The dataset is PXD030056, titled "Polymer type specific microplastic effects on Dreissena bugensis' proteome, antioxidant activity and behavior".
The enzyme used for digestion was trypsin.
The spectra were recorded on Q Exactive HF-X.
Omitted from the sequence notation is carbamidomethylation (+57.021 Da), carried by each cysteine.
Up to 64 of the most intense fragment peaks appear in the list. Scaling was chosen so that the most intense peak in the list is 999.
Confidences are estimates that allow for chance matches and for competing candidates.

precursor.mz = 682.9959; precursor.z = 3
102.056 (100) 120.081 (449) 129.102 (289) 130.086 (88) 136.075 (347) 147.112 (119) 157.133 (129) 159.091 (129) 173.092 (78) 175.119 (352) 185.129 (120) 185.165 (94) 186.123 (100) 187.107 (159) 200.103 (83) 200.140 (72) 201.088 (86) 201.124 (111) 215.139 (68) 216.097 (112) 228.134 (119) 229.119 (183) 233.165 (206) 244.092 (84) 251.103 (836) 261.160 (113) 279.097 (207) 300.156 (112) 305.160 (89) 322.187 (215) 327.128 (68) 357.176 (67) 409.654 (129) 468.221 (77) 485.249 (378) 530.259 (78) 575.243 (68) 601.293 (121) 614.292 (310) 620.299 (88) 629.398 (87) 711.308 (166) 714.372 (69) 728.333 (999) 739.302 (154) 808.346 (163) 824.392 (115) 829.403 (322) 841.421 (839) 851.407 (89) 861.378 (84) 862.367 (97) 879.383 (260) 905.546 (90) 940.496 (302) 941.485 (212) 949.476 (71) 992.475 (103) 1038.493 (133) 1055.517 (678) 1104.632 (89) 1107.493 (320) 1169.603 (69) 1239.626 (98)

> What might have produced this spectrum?
  DYGKESQALDVLNEYFR 99%

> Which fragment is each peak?
y5+ (728.333); y6+ (841.421); a2+ (251.103); y8+ (1055.517); imm F (120.081); y3+ (485.249); y1+ (175.119); imm Y (136.075); b10+ (1107.493); y4+ (614.292); y7+ (940.496); b8+ (879.383); y2+ (322.187); b2+ (279.097); internal LD (229.119); y5-NH3+ (711.308); b7+ (808.346); y8-NH3+ (1038.493); internal AL-CO (157.133); internal AL (185.129); internal LN (228.134); y6-NH3+ (824.392); internal SQ (216.097); internal ALD (300.156); internal LD-CO (201.124); b9+ (992.475); internal GK (186.123); imm E (102.056); y10+ (1239.626); b8-NH3+ (862.367); y2-NH3+ (305.160); internal NE (244.092); b8-H2O+ (861.378); internal QA (200.103); y3-NH3+ (468.221); internal LN-CO (200.140); b5-H2O+ (575.243); internal LNE (357.176)

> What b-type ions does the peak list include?
b2, b7, b8, b9 and b10.

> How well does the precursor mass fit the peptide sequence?
theoretical_mz=682.9971; error=-1.7 ppm.

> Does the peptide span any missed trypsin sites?
No cut occurred after K4, so the count is 1.